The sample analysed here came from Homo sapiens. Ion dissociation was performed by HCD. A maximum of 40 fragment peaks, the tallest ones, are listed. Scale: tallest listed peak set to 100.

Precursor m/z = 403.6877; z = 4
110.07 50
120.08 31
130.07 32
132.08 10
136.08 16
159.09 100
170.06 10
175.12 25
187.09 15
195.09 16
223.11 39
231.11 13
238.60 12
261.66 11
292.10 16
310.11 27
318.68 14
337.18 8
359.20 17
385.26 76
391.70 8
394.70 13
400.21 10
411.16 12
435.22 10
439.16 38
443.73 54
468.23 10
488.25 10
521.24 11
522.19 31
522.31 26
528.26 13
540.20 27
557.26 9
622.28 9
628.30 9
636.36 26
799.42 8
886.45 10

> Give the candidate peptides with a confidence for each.
HGDETWSYNHPIR (prob. 99%)

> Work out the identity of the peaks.
110.07 (imm H) | 136.08 (imm Y) | 159.09 (imm W) | 175.12 (y1) | 195.09 (b2) | 261.66 (y4^2) | 292.10 (b3-H2O) | 310.11 (b3) | 318.68 (y5^2) | 385.26 (y3) | 391.70 (y6-NH3^2) | 400.21 (y6^2) | 411.16 (a4) | 435.22 (y7-NH3^2) | 439.16 (b4) | 443.73 (y7^2) | 522.19 (b5-H2O) | 522.31 (y4) | 528.26 (y8-NH3^2) | 540.20 (b5) | 636.36 (y5) | 799.42 (y6) | 886.45 (y7)

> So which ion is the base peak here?
Assignment for m/z 159.09: imm W, i.e. the immonium ion of tryptophan.

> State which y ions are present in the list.
y1, y3, y4, y5, y6 and y7.

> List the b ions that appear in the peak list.
b2, b3, b4 and b5.